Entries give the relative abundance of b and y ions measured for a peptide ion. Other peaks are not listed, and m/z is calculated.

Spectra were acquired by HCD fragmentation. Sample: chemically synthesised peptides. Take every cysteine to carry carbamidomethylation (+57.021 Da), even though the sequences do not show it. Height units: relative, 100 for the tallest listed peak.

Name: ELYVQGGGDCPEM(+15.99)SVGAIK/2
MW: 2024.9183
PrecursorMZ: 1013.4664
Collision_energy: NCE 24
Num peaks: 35
147.1128 7 y1+
243.1339 20 b2+
260.1969 11 y2+
331.2340 5 y3+
388.2554 37 y4+
406.1973 51 b3+
487.3239 6 y5+
505.2657 21 b4+
554.2623 1 y10++
574.3559 11 y6+
633.3243 16 b5+
690.3457 7 b6+
697.3079 5 y14++
721.3913 5 y7+
747.3672 3 b7+
761.3372 34 y15++
804.3887 2 b8+
810.8715 37 y16++
892.4031 24 y17++
919.4156 6 b9+
947.4866 37 y9+
948.9451 2 y18++
1079.4463 5 b10+
1107.5173 22 y10+
1222.5442 10 y11+
1279.5657 18 y12+
1305.5416 3 b12+
1336.5872 26 y13+
1393.6086 100 y14+
1452.5770 2 b13+
1521.6672 41 y15+
1620.7356 9 y16+
1638.6775 4 b15+
1766.7360 3 b17+
1879.8201 1 b18+

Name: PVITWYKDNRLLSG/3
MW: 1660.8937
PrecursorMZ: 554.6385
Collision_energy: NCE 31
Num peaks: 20
163.0713 11 y2+
197.1284 58 b2+
310.2125 11 b3+
411.2602 6 b4+
451.7563 12 y8++
533.2880 8 y9++
597.3395 5 b5+
626.3276 19 y10++
637.3380 5 b10++
659.3835 17 y6+
676.8515 55 y11++
693.8801 5 b11++
733.3936 100 y12++
750.4221 6 b12++
774.4105 34 y7+
782.9277 52 y13++
902.5054 24 y8+
1065.5687 18 y9+
1251.6481 6 y10+
1352.6957 4 y11+

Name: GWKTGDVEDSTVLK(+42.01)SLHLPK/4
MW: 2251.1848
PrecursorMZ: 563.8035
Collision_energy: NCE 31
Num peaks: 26
147.1128 27 y1+
244.1080 40 b2+
244.1656 100 y2+
357.2496 37 y3+
372.2030 4 b3+
432.7687 32 y7++
473.2507 15 b4+
489.3108 84 y8++
494.3085 20 y4+
530.2722 5 b5+
538.8450 52 y9++
589.3688 32 y10++
607.3926 12 y5+
632.6548 20 b17+++
632.8848 38 y11++
645.2991 84 b6+
670.3687 21 y18+++
690.3983 74 y12++
694.4246 70 y6+
732.3951 5 y19+++
744.3675 55 b7+
754.9196 26 y13++
804.4538 5 y14++
864.5302 63 y7+
977.6143 71 y8+
1076.6826 14 y9+

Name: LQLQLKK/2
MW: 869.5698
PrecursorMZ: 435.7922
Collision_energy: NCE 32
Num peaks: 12
147.1128 21 y1+
242.1499 90 b2+
275.2078 24 y2+
315.2209 1 y5++
355.2340 21 b3+
379.2502 7 y6++
388.2918 22 y3+
483.2926 6 b4+
516.3504 15 y4+
596.3766 2 b5+
629.4344 100 y5+
757.4930 29 y6+

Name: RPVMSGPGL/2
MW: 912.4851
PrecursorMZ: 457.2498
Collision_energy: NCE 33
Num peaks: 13
132.1019 11 y1+
189.1234 1 y2+
254.1611 2 b2+
286.1761 26 y3+
314.6654 2 b6++
343.1976 5 y4+
353.2296 7 b3+
363.1918 1 b7++
391.7025 2 b8++
484.2701 8 b4+
571.3021 9 b5+
628.3235 100 b6+
782.3978 40 b8+

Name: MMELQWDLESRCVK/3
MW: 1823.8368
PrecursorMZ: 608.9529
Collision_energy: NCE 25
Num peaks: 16
147.1128 3 y1+
263.0883 13 b2+
392.1308 8 b3+
446.2395 4 y7++
503.7529 2 y8++
505.2149 2 b4+
596.7926 13 y9++
649.3450 1 y5+
660.8219 18 y10++
717.3639 30 y11++
778.3876 1 y6+
781.8852 100 y12++
847.4055 55 y13++
891.4717 3 y7+
1006.4986 2 y8+
1192.5779 2 y9+

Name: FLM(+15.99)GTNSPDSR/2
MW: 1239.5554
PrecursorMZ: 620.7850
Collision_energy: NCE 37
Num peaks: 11
175.1190 9 y1+
261.1598 23 b2+
262.1510 100 y2+
377.1779 4 y3+
408.1952 7 b3+
474.2307 26 y4+
561.2627 20 y5+
675.3057 28 y6+
776.3533 15 y7+
833.3748 76 y8+
980.4102 15 y9+

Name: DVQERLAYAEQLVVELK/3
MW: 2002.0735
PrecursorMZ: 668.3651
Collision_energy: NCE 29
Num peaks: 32
147.1128 44 y1+
215.1026 24 b2+
260.1969 49 y2+
314.6561 5 b5++
343.1612 9 b3+
389.2395 44 y3+
406.7167 18 b7++
414.7631 5 y7++
488.2484 16 b8++
488.3079 67 y4+
523.7669 24 b9++
587.3763 100 y5+
588.2882 20 b10++
596.3346 4 y10++
628.3049 20 b5+
652.3175 22 b11++
700.4603 76 y6+
708.8595 26 b12++
741.3890 23 b6+
758.3937 7 b13++
766.4457 7 y13++
812.4261 89 b7+
828.5189 46 y7+
830.9670 29 y14++
894.9963 54 y15++
957.5615 37 y8+
975.4894 62 b8+
1028.5986 24 y9+
1046.5265 49 b9+
1175.5691 27 b10+
1191.6620 11 y10+
1303.6277 12 b11+

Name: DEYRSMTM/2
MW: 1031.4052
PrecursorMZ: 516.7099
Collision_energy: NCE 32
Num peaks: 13
150.0583 100 y1+
245.0768 34 b2+
251.1060 57 y2+
326.1403 3 b5++
408.1401 2 b3+
442.1844 3 b7++
564.2413 17 b4+
625.2796 22 y5+
651.2733 33 b5+
782.3138 70 b6+
788.3430 92 y6+
883.3615 38 b7+
917.3856 2 y7+

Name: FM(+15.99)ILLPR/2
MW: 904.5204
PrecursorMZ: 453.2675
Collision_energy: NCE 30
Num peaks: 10
175.1190 5 y1+
272.1717 17 y2+
295.1111 37 b2+
379.7333 3 y6++
385.2558 18 y3+
408.1952 9 b3+
498.3398 50 y4+
521.2792 2 b4+
611.4239 100 y5+
758.4593 9 y6+